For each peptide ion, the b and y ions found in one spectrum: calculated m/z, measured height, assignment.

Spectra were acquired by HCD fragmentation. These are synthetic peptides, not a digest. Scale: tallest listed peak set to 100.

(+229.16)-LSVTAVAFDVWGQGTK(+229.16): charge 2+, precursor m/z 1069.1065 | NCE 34
```text
(343.254,61) b1
(376.276,53) y1
(430.286,52) b2
(529.355,57) b3
(534.345,45) y3
(630.402,68) b4
(662.403,38) y4
(701.440,95) b5
(719.425,82) y5
(800.508,100) b6
(871.545,71) b7
(905.504,55) y6
(1004.573,43) y7
(1018.613,20) b8
(1119.600,40) y8
(1133.640,54) b9
(1232.709,24) b10
(1337.705,71) y10
(1436.774,32) y11
(1507.811,21) y12
```

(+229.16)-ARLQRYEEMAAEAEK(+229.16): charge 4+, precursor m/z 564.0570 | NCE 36
```text
(288.681,2) y3²⁺
(376.276,100) y1
(382.891,8) b7³⁺
(425.905,29) b8³⁺
(469.585,21) b9³⁺
(493.264,42) b10³⁺
(505.318,68) y2
(516.943,40) b11³⁺
(559.958,48) b12³⁺
(573.833,8) b7²⁺
(576.355,71) y3
(583.637,11) b13³⁺
(638.354,23) b8²⁺
(703.874,19) b9²⁺
(705.398,18) y4
(739.393,35) b10²⁺
(774.911,22) b11²⁺
(776.435,17) y5
(839.433,22) b12²⁺
(874.951,4) b13²⁺
```

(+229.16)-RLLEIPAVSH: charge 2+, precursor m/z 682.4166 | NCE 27
```text
(156.077,100) y1
(243.109,95) y2
(342.177,11) y3
(413.214,6) y4
(476.313,7) b6²⁺
(510.267,53) y5
(511.832,12) b7²⁺
(561.366,44) b8²⁺
(604.882,39) b9²⁺
(623.351,11) y6
(741.482,17) b4
(854.566,40) b5
(1022.656,14) b7
(1121.724,55) b8
(1208.756,45) b9
```

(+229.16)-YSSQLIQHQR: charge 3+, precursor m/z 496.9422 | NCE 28
```text
(175.119,13) y1
(220.622,9) y3²⁺
(284.651,7) y4²⁺
(303.178,17) y2
(341.193,17) y5²⁺
(393.234,2) b1
(397.735,10) y6²⁺
(440.236,46) y3
(461.764,3) y7²⁺
(480.266,9) b2
(567.298,19) b3
(568.295,100) y4
(593.825,6) b8²⁺
(657.854,4) b9²⁺
(681.379,46) y5
(695.356,79) b4
(794.463,16) y6
(808.440,63) b5
(921.524,11) b6
(922.522,6) y7
(1049.583,6) b7
```

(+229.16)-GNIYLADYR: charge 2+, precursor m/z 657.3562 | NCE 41
```text
(175.119,28) y1
(287.192,7) b1
(338.182,100) y2
(401.235,29) b2
(453.209,2) y3
(514.319,28) b3
(677.382,24) b4
(790.466,9) b5
(800.394,2) y6
(861.503,3) b6
(976.530,9) b7
```

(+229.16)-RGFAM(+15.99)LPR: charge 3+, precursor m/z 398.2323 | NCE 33
```text
(136.589,5) y2²⁺
(175.119,56) y1
(193.132,4) y3²⁺
(193.639,23) b1²⁺
(222.150,19) b2²⁺
(266.649,1) y4²⁺
(272.172,100) y2
(295.684,10) b3²⁺
(302.168,1) y5²⁺
(331.203,26) b4²⁺
(385.256,62) y3
(404.720,38) b5²⁺
(461.263,13) b6²⁺
(509.789,4) b7²⁺
(532.291,15) y4
(590.361,2) b3
(603.328,5) y5
(661.398,6) b4
(808.434,3) b5
```

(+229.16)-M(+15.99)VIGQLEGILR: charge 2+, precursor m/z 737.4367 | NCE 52
```text
(175.119,100) y1
(288.203,14) y2
(377.206,16) b1
(401.287,3) y3
(458.309,40) y4
(476.274,7) b2
(587.351,3) y5
(589.358,3) b3
(646.380,1) b4
(700.435,3) y6
(774.438,3) b5
(828.494,1) y7
(885.515,5) y8
(998.599,3) y9
(1097.668,3) y10
```

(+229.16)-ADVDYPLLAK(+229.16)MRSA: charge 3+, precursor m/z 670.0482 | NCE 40
```text
(177.087,2) y2
(301.207,12) b1
(333.188,3) y3
(416.234,33) b2
(446.765,2) y6²⁺
(464.229,4) y4
(503.307,3) y7²⁺
(515.303,14) b3
(608.376,20) y9²⁺
(630.330,100) b4
(689.908,40) y10²⁺
(747.421,4) y11²⁺
(793.393,43) b5
(796.955,7) y12²⁺
(821.486,6) y5
(854.469,4) y13²⁺
(892.524,15) y6
(1003.530,7) b7
(1005.608,11) y7
(1116.614,3) b8
(1118.692,5) y8
(1215.745,14) y9
```

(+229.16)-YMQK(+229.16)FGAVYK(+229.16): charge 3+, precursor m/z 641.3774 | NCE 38
```text
(376.276,100) y1
(393.234,44) b1
(505.299,39) b4²⁺
(524.274,26) b2
(539.339,62) y2
(578.833,27) b5²⁺
(607.344,28) b6²⁺
(635.900,27) y7²⁺
(638.407,34) y3
(642.862,71) b7²⁺
(652.333,23) b3
(692.397,44) b8²⁺
(699.929,16) y8²⁺
(709.445,20) y4
(765.449,45) y9²⁺
(766.466,60) y5
(773.928,33) b9²⁺
(913.534,31) y6
```

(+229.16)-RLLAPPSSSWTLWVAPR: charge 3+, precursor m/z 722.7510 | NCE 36
```text
(175.119,49) y1
(193.639,7) b1²⁺
(250.181,4) b2²⁺
(272.172,26) y2
(306.723,9) b3²⁺
(342.242,26) b4²⁺
(343.209,32) y3
(386.271,7) b1
(390.768,76) b5²⁺
(439.295,23) b6²⁺
(442.277,50) y4
(482.811,28) b7²⁺
(499.355,7) b2
(526.327,36) b8²⁺
(569.843,42) b9²⁺
(612.439,13) b3
(628.357,100) y5
(662.882,26) b10²⁺
(683.477,48) b4
(713.406,86) b11²⁺
(741.441,68) y6
(742.388,34) y13²⁺
(769.948,39) b12²⁺
(842.488,98) y7
(862.988,20) b13²⁺
(964.614,10) b7
(996.567,15) b16²⁺
(1028.568,42) y8
(1115.600,34) y9
(1138.678,32) b9
(1202.632,31) y10
(1289.664,39) y11
(1386.716,37) y12
(1483.769,11) y13
```